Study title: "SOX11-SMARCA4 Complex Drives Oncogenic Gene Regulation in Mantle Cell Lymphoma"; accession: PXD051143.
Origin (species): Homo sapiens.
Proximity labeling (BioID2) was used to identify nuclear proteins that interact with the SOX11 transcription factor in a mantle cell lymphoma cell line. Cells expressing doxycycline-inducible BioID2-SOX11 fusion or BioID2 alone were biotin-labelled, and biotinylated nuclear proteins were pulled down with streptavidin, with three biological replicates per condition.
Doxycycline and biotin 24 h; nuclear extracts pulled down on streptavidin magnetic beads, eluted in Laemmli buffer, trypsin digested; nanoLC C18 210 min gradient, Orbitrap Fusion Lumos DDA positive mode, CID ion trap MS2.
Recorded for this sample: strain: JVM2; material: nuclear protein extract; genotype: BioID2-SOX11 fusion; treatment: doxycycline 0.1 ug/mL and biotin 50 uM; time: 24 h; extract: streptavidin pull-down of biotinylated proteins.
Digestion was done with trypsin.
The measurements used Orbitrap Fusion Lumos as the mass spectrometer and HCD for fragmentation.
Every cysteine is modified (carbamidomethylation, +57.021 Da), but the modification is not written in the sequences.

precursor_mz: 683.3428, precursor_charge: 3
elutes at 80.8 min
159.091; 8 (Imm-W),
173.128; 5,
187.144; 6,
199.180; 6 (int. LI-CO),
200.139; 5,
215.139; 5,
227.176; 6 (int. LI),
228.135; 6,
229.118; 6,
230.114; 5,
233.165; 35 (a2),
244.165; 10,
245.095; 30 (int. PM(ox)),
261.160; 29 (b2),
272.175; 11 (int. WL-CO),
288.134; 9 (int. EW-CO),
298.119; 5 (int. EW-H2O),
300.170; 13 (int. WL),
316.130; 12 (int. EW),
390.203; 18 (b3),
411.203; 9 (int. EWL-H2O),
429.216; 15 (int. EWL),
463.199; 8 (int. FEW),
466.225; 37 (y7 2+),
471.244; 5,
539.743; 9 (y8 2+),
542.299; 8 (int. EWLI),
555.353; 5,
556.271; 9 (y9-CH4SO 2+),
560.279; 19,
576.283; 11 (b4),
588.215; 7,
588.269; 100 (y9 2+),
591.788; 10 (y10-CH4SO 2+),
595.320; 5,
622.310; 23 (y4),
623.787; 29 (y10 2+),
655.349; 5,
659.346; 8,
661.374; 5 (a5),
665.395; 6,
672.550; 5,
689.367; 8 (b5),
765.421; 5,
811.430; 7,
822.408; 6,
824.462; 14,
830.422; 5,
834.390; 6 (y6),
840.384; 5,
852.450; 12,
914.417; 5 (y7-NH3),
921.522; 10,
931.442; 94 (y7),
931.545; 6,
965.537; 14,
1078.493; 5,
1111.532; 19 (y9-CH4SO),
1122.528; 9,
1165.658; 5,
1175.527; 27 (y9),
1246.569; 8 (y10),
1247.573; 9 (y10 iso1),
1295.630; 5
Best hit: LFEWLIAPM(ox)PPDHFYR
Chance of being right: 99%
Elemental formula: C100H138N22O23S
Intensity explained: 74%
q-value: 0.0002
From protein: Ribosomal oxygenase 1 (RIOX1, Q9H6W3)
Taxon: Homo sapiens
Stretches of unproven order: L1-F2, P11-D12, H13-R16